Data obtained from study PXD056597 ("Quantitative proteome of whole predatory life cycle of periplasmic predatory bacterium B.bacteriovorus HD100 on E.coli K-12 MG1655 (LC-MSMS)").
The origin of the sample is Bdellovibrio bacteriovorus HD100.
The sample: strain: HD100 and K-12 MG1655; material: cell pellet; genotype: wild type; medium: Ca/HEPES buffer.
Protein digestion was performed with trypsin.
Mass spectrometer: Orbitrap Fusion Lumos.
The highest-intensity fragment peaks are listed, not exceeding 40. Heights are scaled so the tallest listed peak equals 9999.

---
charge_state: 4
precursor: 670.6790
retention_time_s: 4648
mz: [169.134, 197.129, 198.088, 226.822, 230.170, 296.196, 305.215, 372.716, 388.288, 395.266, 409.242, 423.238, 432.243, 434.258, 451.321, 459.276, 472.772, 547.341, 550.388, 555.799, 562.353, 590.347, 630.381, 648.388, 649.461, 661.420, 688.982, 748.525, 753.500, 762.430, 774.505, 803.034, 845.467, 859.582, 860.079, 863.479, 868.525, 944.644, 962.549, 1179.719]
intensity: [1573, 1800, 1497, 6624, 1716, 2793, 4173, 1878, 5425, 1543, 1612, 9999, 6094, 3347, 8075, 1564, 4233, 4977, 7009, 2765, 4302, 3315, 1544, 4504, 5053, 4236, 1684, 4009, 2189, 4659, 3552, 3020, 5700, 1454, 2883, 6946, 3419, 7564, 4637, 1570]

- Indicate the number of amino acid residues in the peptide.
  16 residues long.

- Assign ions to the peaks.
  451.32  y1 +K[TMTpro]
550.39  y2 +V
649.46  y3 +V
748.53  y4 +V
944.64  y6 +PV
688.98  y7++ +K[TMTpro]
753.50  y8++ +E
803.03  y9++ +V
859.58  y10++ +I
434.26  b1 +[TMTpro]-E
547.34  b2 +I
648.39  b3 +T
762.43  b4 +N
863.48  b5 +T
962.55  b6 +V
868.53  b10++
630.38  b3-H2O
845.47  b5-H2O
169.13  internal-PV-CO
197.13  internal-PV
296.20  internal-PVV
395.27  internal-PVVV
562.35  internal-EK[TMTpro]
661.42  internal-VEK[TMTpro]
774.51  internal-IVEK[TMTpro]
305.22  intact tag
860.08  y10++ 13C

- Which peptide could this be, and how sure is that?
  [TMTpro]-EITNTVIVEK[TMTpro]PVVVVK[TMTpro] (0.99)

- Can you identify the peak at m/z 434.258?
  You are looking at b1 at m/z 434.258, which corresponds to the first residue (E), charge 1+.

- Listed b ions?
  b1, b2, b3, b4, b5, b6 and b10.

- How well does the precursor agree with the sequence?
  The error is +3.8 ppm relative to the theoretical m/z of 670.6765.

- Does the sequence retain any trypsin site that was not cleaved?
  Zero missed sites.